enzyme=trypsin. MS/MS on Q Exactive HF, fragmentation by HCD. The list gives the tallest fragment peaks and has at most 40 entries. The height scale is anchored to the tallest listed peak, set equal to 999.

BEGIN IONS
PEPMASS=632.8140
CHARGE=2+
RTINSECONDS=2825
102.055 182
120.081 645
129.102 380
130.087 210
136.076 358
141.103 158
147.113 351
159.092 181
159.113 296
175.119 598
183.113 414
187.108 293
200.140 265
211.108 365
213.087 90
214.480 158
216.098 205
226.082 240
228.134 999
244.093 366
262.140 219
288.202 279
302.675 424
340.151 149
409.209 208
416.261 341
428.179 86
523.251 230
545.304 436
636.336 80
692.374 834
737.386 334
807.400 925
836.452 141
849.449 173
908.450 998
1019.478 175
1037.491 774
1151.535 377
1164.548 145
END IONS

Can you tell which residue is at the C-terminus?
It is arginine (R).

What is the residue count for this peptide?
Peptide length = 10 residues.

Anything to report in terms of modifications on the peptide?
No, none to report.

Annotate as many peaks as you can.
102.06 E immonium, 120.08 F immonium, 175.12 y1, 200.14 a2, 211.11 b2-NH3, 216.10 NE-CO internal, 226.08 NE-H2O internal, 228.13 b2, 244.09 NE internal, 288.20 y2, 340.15 b3-NH3, 416.26 y3, 545.30 y4, 692.37 y5, 807.40 y6, 908.45 y7, 1019.48 y8-H2O, 1037.49 y8, 1151.54 y9

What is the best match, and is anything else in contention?
INETDFEQIR, 99%

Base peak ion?
The annotation at m/z 228.134 is b2, which stands for the first 2 residues (IN), charge 1+.

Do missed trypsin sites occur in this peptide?
No missed sites.

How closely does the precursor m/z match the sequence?
m/z calculated: 632.8120. Resulting error: +3.1 ppm.